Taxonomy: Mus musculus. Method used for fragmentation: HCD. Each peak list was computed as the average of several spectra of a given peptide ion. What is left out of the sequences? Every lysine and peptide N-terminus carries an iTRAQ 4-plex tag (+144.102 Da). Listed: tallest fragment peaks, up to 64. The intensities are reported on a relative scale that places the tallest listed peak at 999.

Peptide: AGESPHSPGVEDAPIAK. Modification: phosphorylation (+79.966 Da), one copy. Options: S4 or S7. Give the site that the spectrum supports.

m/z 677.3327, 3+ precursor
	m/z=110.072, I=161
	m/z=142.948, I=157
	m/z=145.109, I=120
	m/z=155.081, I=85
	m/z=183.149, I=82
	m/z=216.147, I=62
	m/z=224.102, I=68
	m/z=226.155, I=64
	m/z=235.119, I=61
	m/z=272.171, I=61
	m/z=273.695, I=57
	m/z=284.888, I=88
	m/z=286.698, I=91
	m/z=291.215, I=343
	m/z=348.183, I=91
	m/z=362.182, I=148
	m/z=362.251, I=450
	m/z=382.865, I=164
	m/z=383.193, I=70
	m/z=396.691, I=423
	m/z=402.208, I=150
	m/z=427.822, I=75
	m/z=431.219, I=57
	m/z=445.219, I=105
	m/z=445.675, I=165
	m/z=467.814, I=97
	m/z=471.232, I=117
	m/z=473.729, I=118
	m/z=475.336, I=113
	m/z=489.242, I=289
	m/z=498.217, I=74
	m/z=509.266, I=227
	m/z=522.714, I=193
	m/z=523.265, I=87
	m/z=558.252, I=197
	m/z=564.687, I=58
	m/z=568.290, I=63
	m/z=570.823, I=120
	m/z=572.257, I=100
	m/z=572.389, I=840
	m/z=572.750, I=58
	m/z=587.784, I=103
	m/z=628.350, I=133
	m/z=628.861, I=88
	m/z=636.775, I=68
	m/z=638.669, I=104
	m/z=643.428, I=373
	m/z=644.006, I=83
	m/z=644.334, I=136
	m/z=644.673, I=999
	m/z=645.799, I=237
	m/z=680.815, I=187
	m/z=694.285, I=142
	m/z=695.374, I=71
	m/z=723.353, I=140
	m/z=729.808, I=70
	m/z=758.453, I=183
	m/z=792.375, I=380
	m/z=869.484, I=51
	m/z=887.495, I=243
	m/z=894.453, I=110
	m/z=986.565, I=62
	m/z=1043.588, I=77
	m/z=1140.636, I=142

Looking at b6++ at 362.182, b4 at 489.242 and b6 at 723.353, the match is with S7, not with S4. The answer is S7, corresponding to AGESPHS(ph)PGVEDAPIAK.

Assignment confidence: very high
Peak identities: 291.22 [y1]; 362.25 [y2]; 475.34 [y3]; 572.39 [y4]; 286.70 [y4++]; 643.43 [y5]; 758.45 [y6]; 887.50 [y7]; 986.57 [y8]; 1043.59 [y9]; 1140.64 [y10]; 570.82 [y10++]; 216.15 [b1]; 402.21 [b3]; 489.24 [b4]; 723.35 [b6]; 362.18 [b6++]; 445.68 [b7++]; 522.71 [b9++]; 572.26 [b10++]; 636.78 [b11++]; 694.29 [b12++]; 729.81 [b13++]; 869.48 [y7-H2O]; 471.23 [b4-H2O]; 568.29 [b5-H2O]; 792.38 [b7-H3PO4]; 396.69 [b7-H3PO4++]; 445.22 [b8-H3PO4++]; 473.73 [b9-H3PO4++]; 523.27 [b10-H3PO4++]; 587.78 [b11-H3PO4++]; 680.82 [b13-H3PO4++]; 644.67 [parent-H3PO4+++]; 155.08 [internal-PG]; 235.12 [internal-PH]; 383.19 [internal-PGVE]; 498.22 [internal-PGVED]; 110.07 [imm H]; 145.11 [tag ion]; 572.75 [b10++ isotope]